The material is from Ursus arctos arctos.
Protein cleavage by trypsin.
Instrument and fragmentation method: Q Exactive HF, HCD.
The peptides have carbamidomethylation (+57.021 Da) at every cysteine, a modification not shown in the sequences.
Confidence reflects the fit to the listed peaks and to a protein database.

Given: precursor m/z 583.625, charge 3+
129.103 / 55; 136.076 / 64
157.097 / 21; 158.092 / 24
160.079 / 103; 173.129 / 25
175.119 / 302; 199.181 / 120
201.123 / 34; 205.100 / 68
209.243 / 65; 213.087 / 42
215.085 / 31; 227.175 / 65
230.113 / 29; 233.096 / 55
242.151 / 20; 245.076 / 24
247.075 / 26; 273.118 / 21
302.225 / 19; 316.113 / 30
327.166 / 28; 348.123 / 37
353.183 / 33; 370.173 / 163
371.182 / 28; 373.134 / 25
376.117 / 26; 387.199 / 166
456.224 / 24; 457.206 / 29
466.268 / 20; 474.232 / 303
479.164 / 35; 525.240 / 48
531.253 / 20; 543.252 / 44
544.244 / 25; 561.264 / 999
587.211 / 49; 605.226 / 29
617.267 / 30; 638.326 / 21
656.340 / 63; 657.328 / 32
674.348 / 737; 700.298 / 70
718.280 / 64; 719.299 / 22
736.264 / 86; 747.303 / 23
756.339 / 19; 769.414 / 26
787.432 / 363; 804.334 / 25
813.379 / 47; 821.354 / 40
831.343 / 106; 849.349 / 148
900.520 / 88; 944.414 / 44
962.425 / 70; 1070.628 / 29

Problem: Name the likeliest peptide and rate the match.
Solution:
  MTMDEAGLLLLSSPDR (high, 99%)

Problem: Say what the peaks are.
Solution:
| m/z | ion |
|---|---|
| 175.12 | y1 |
| 387.20 | y3 |
| 474.23 | y4 |
| 561.26 | y5 |
| 674.35 | y6 |
| 787.43 | y7 |
| 900.52 | y8 |
| 1070.63 | y10 |
| 233.10 | b2 |
| 479.16 | b4 |
| 736.26 | b7 |
| 849.35 | b8 |
| 962.43 | b9 |
| 158.09 | y1-NH3 |
| 273.12 | y2-NH3 |
| 370.17 | y3-NH3 |
| 456.22 | y4-H2O |
| 457.21 | y4-NH3 |
| 543.25 | y5-H2O |
| 656.34 | y6-H2O |
| 769.41 | y7-H2O |
| 215.09 | b2-H2O |
| 831.34 | b8-H2O |
| 205.10 | a2 |
| 821.35 | a8 |
| 173.13 | int(LS-CO) |
| 199.18 | int(LL-CO) |
| 201.12 | int(LS) |
| 213.09 | int(PD) |
| 227.18 | int(LL) |
| 242.15 | int(AGL) |
| 245.08 | int(DE) |
| 247.08 | int(MD) |
| 316.11 | int(DEA) |
| 348.12 | int(TMD) |
| 373.13 | int(DEAG) |
| 376.12 | int(MDE) |

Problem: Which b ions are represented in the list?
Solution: b2, b4, b7, b8 and b9.